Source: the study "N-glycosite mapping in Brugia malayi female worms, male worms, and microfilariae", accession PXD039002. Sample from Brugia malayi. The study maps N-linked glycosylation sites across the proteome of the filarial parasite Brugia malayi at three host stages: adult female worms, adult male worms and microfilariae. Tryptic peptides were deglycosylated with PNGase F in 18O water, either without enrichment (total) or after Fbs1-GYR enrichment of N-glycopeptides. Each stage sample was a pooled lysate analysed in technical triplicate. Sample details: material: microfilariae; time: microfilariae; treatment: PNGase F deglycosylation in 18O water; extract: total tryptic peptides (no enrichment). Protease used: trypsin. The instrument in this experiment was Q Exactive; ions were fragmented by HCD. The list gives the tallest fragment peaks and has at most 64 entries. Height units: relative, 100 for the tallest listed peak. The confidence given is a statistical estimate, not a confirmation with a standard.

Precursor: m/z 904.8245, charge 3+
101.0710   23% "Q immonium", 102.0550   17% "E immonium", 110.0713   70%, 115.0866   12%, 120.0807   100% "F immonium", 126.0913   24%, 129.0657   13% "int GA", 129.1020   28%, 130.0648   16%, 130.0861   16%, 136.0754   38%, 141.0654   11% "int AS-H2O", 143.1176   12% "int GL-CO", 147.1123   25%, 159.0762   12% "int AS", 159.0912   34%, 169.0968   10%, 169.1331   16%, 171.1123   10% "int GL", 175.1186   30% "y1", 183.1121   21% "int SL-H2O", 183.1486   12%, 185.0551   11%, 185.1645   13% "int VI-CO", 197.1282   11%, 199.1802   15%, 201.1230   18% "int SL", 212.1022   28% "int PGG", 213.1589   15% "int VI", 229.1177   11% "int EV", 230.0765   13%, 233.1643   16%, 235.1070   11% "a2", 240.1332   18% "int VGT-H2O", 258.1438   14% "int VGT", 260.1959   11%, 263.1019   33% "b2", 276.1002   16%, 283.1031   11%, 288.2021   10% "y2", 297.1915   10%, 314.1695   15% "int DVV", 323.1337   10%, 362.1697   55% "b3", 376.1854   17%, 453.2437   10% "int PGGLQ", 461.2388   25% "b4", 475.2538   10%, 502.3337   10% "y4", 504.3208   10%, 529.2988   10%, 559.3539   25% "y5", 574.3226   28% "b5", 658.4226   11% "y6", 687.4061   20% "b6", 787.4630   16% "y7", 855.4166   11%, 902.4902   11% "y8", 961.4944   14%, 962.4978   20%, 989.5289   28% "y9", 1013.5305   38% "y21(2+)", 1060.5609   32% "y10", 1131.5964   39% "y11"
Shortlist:
* FDVVILPGGLQGANSLAASDEVGTILR (confidence 99%)
Modified residues: none
Elemental formula: C120H198N32O39
Bonds covered: 15 of 26
From protein: D-lactate dehydratase (Bm1804, A0A0H5S602)
Protein positions: 100-126
Protein's organism: Brugia malayi
Observed mass: 2711.452 Da
Order not shown by the fragments: F1-D2, P7-L16, T24-I25